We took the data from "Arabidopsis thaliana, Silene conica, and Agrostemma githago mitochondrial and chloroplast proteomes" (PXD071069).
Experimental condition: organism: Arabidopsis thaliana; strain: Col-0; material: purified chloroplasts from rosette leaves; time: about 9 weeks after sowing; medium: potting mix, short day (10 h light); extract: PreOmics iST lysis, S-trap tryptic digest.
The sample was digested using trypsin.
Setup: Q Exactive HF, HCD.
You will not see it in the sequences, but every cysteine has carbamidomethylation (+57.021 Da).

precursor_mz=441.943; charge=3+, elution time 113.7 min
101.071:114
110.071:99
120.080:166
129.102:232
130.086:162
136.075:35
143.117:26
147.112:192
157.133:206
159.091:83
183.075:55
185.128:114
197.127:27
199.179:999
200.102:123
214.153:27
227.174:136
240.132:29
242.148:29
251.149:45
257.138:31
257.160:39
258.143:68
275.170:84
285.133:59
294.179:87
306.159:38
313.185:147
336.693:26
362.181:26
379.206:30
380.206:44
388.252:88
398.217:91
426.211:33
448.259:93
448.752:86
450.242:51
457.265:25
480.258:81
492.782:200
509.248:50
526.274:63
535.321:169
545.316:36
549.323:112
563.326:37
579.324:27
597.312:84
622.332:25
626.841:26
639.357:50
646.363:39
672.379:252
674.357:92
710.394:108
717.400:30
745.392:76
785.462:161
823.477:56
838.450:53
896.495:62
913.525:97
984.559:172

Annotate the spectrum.
y1: 147.112
y2: 275.170
y3: 388.252
y4: 535.321
y5: 672.379
y5^2+: 336.693
y6: 785.462
y7: 913.525
y7^2+: 457.265
y8: 984.559
y8^2+: 492.782
y9^2+: 549.323
b2: 227.174
y1-18: 129.102
y1-17: 130.086
y2-18: 257.160
y2-17: 258.143
y7-17: 896.495
y7-17^2+: 448.752
a2: 199.179
internal IA-28: 157.133
internal IA: 185.128
internal AQ: 200.102
internal QI-28: 214.153
internal QI: 242.148
internal IH: 251.149
internal HF-28: 257.138
internal HF: 285.133
internal IAQ: 313.185
internal QIH: 379.206
internal IHF: 398.217
internal AQIH: 450.242
internal QIHF: 526.274
imm Q: 101.071
imm H: 110.071
imm F: 120.080

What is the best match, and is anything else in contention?
LIIAQIHFLQK
Estimated confidence: confident
Runners-up: none close

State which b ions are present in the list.
b2.